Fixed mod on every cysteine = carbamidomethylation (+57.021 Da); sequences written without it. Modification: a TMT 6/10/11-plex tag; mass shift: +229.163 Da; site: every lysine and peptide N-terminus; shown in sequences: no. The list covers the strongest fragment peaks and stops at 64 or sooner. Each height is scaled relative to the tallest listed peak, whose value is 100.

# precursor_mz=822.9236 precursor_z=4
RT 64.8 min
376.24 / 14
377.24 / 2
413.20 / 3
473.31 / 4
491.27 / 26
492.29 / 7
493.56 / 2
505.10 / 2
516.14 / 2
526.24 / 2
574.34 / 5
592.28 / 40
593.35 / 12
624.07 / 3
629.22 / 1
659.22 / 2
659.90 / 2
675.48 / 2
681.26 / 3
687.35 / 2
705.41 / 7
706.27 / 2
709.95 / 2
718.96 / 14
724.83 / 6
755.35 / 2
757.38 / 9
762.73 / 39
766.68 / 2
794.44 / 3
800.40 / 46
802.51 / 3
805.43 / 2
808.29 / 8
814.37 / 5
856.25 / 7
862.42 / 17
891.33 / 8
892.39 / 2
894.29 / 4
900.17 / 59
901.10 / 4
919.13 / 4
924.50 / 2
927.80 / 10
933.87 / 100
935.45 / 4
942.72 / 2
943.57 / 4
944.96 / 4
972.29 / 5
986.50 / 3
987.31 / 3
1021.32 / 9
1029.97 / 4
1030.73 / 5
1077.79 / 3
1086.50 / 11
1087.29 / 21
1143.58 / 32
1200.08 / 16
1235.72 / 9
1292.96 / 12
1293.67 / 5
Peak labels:
mz,ion
376.24,y1+
377.24,y1+ 13C
473.31,y2-H2O+
491.27,y2+
492.29,y2+ 13C
574.34,y3-H2O+
592.28,y3+
593.35,y3+ 13C
862.42,y21+++
891.33,y6+
892.39,y6+ 13C
933.87,b15-H2O++
1029.97,b17++
1086.50,b18++
1200.08,b20++
1292.96,y21++ or b22++
Leading candidate: N[Deamidated]GTTTACYFATIHTDSSLLLADITDK - tentative, 40%
Precursor neutral mass: 3287.665 Da

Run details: Taxon: Homo sapiens. Sample details: material: cell line lysate. The digestion used trypsin. Data were collected with CID fragmentation on Orbitrap Fusion. The fragment scans are low resolution (about ±0.5 m/z).